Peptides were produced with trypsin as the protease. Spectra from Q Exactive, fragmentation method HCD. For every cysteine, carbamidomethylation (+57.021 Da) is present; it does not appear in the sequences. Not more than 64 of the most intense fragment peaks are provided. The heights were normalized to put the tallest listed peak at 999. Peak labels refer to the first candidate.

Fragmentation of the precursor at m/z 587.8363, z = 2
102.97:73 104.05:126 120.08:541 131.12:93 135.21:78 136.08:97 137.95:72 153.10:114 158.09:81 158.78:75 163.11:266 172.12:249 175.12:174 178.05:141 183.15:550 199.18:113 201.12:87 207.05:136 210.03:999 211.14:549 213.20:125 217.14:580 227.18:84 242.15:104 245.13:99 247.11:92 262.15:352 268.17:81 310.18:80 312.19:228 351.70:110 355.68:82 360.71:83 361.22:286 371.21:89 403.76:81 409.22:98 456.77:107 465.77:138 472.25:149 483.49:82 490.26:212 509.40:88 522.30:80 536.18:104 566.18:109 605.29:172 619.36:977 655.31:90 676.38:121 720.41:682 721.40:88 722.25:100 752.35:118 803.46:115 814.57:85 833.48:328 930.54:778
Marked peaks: 175.12 [y1]; 262.15 [y2]; 409.22 [y3]; 522.30 [y4]; 619.36 [y5]; 310.18 [y5(2+)]; 720.41 [y6]; 360.71 [y6(2+)]; 833.48 [y7]; 930.54 [y8]; 465.77 [y8(2+)]; 245.13 [b2]; 158.09 [y1-17]; 351.70 [y6-18(2+)]; 456.77 [y8-18(2+)]; 217.14 [a2]; 183.15 [internal IP-28]; 211.14 [internal IP]; 312.19 [internal PLT]; 104.05 [imm. M]; 120.08 [imm. F]
Rank 1: MIPLTPLFSR
Chance of being right: 0.99
Other possibilities: n/a
Elemental formula: C55H91N13O13S
Error: +0.0 ppm
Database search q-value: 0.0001
Residues whose order the peaks leave open: M1-I2